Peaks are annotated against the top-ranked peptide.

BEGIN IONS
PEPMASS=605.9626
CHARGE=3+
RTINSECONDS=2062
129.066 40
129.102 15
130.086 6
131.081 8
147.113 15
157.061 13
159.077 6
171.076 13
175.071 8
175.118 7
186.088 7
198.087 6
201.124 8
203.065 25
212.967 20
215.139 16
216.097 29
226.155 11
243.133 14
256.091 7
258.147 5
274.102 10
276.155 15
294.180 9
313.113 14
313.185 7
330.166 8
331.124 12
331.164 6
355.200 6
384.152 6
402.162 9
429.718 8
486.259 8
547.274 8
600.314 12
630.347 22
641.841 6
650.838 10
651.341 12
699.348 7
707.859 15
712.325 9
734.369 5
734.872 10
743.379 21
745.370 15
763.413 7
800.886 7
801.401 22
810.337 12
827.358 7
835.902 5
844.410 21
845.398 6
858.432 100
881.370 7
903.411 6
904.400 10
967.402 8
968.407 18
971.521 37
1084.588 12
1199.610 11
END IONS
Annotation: 858.432 -> y8 | 129.066 -> b2 | 971.521 -> y9 | 216.097 -> b3 | 203.065 -> internal-SD | 630.347 -> y5 | 801.401 -> y7 | 743.379 -> y14++ | 844.410 -> y16++ | 276.155 -> y2 | 707.859 -> y13++ | 129.102 -> y1-H2O | 147.113 -> y1 | 313.113 -> b4-H2O | 331.124 -> b4 | 651.341 -> y12++ iso1 | 600.314 -> y11++ | 1084.588 -> y10 | 226.155 -> internal-PK | 1199.610 -> y11 | 274.102 -> internal-ASD | 734.872 -> y14-NH3++ | 650.838 -> y12++ | 402.162 -> b5 | 330.166 -> internal-TDL | 486.259 -> y9++ | 131.081 -> internal-AS-CO | 175.071 -> internal-SD-CO | 429.718 -> y8++ | 699.348 -> y13-NH3++ | 800.886 -> y15++ | 827.358 -> b9-H2O | 256.091 -> internal-ASD-H2O | 186.088 -> internal-AN | 641.841 -> y12-H2O++ | 198.087 -> b3-H2O | 159.077 -> internal-AS | 384.152 -> b5-H2O | 130.086 -> y1-NH3 | 835.902 -> y16-NH3++ | 258.147 -> y2-H2O | 734.369 -> y14-H2O++
Putative IDs: {"GASDANTDLIGGNPKEEK": "confident"}
PTMs: none | Elemental formula: C74H122N22O31 | Monoisotopic mass: 1814.8646 Da | Precursor mass error: +0.7 ppm | Share of listed intensity explained: 74% | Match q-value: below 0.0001 | Protein match: Monocarboxylate transporter 1 (SLC16A1, Q3MHW6)

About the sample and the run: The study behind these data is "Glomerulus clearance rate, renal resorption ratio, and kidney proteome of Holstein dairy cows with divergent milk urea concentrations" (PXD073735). Organism(s): Bos taurus. The proteins underwent trypsin digestion. Which instrument? Q Exactive HF.